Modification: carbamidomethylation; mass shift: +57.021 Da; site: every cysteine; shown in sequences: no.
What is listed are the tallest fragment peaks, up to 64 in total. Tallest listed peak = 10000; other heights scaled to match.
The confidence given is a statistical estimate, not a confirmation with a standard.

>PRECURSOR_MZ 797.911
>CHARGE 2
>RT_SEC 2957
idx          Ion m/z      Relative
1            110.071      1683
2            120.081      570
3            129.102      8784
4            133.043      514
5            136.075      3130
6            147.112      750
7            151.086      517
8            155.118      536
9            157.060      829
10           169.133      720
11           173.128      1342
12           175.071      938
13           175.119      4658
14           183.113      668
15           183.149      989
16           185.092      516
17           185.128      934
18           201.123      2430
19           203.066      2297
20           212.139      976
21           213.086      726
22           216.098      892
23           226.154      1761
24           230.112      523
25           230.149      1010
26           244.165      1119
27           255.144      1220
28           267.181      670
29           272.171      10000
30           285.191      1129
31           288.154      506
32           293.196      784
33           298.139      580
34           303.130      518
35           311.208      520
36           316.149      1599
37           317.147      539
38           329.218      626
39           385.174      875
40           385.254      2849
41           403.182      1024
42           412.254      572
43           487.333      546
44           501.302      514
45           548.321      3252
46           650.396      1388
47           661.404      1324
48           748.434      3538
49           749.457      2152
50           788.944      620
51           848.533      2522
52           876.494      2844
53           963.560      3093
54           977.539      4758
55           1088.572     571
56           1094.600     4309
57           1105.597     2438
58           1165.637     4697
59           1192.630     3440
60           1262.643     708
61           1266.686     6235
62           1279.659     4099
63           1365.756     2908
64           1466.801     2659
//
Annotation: 272.17: y2, 977.54: y8, 175.12: y1, 1279.66: y11, 748.43: y6, 1192.63: y10, 548.32: y4, 136.08: immonium Y, 385.25: y3, 876.49: y7, 1105.60: y9, 201.12: internal-IS, 203.07: b2, 316.15: b3, 173.13: internal-IS-28, 661.40: y5, 255.14: y2-17, 403.18: b4, 175.07: a2, 216.10: internal-SQ, 385.17: b4-18, 1262.64: y11-17, 183.11: internal-IS-18, 298.14: b3-18, 1088.57: y9-17, 317.15: internal-SQT, 230.11: internal-QT, 303.13: internal-SSQ, 288.15: a3
Matches: {"SDISSQTQSIYIPR": "90%"}
Modifications: none
Chemical formula: C68H111N19O25
Calculated monoisotopic mass: 1593.7999 Da
Intensity explained: 52%
Protein's organism: Homo sapiens
Neutral mass: 1593.807 Da
Order taken from the database: S1-D2

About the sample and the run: Biological source: Homo sapiens. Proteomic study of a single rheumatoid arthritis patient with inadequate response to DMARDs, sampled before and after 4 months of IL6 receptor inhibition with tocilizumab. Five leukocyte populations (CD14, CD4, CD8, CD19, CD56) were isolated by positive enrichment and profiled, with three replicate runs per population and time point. The sample: clinical group: rheumatoid arthritis; material: CD56+ NK cells; method: LC-MS/MS Q Exactive. How were the ions fragmented? By HCD.